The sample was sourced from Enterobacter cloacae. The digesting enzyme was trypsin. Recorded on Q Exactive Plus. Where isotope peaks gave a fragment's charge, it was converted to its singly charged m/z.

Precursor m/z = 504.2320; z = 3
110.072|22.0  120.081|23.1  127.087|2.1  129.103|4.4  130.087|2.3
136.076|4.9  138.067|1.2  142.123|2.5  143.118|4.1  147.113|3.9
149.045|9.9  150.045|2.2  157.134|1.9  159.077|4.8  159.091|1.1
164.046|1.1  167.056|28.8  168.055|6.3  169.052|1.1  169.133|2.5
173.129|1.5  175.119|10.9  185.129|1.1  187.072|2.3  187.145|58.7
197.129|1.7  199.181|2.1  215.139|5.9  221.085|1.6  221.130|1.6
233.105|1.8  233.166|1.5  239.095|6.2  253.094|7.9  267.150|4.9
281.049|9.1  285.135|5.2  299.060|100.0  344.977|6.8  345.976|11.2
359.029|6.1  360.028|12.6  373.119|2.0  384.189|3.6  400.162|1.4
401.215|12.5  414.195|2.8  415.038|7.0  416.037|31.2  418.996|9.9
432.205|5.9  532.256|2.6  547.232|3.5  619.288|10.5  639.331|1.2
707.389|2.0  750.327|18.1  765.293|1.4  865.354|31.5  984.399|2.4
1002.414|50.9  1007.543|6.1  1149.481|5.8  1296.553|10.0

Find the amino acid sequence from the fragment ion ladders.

Given a precursor m/z of 504.2320 and a charge of 3+, the neutral mass equals 1509.674 Da.

y ladder from the C-terminus, baseline water + proton = 19.018:
y1 175.119: +156.101 = R
y3 401.215: +226.096 = perhaps E + P (order unknown)
y4 532.256: +131.041 = M
y5 619.288: +87.032 = S
y6 750.327: +131.039 = M
y7 865.354: +115.027 = D
y8 1002.414: +137.060 = H
y9 1149.481: +147.067 = F
y10 1296.553: +147.072 = F
From the last y ion to the intact peptide (MH+): 214.13 = perhaps L/I + T (order unknown)

Combined: <gap 214.13>FFHDMSM<gap 226.096>R. These steps give only the mass of each gap.

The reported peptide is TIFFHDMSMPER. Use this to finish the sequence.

214.13 Da is TI, whose residues add up to 214.132.
226.096 Da is PE, whose residues add up to 226.095.
Calculated mass 1509.674 Da; observed 1509.674 Da.

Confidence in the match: firm, 99%
Ions assigned:
- a2, 187.145
- y8, 1002.414
- y7, 865.354
- Imm-F, 120.081
- Imm-H, 110.072
- y6, 750.327
- y3, 401.215
- y1, 175.119
- y5, 619.288
- y10, 1296.553
- internal-HD, 253.094
- b2, 215.139
- internal-FFH, 432.205
- y9, 1149.481
- internal-FH, 285.135
- y3-NH3, 384.189
- internal-FFHD, 547.232
- y4, 532.256
- y8-H2O, 984.399
- b2-H2O, 197.129
- internal-FHD, 400.162